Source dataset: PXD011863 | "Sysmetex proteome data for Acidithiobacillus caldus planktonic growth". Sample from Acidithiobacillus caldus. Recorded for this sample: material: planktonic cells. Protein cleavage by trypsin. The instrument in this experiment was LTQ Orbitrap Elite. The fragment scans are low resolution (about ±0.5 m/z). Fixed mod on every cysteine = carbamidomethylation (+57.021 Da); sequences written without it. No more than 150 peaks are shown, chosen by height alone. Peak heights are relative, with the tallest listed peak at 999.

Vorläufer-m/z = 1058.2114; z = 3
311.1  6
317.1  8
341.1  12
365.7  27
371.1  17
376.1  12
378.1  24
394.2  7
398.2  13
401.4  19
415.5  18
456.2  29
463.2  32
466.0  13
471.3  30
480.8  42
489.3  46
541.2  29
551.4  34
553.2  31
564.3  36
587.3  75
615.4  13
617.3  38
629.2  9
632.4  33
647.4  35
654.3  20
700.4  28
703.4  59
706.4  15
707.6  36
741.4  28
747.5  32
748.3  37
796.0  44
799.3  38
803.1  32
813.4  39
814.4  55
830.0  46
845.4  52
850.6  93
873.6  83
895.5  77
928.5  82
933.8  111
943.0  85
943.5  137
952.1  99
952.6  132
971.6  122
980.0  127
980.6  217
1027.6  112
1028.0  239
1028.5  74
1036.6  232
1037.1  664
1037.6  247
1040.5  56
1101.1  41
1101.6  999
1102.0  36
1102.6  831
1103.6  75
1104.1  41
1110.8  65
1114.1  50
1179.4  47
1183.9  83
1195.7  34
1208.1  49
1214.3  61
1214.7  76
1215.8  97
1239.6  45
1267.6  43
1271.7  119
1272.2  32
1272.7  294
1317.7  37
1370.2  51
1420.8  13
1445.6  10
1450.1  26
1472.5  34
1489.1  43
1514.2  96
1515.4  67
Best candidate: SLQHYDFLLLATDLASLGLPEGADWEAVK
Conf.: very likely
PTMs: none
Molecular formula: C146H222N34O45
Matched intensity: 28%
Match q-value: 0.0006
Precursor neutral mass: 3171.612 Da
Order taken from the database: S1-Y5, D6-L17, P20-A23, W25-V28
Fragment matches: y10 (1101.6), y24^2+ (1272.7), b19^2+ (1036.6), b18^2+ (980.0), y12 (1271.7), b19-H2O^2+ (1027.6), b28^2+ (1514.2), b7-H2O (873.6), y11 (1214.7), y5 (632.4), y6 (747.5)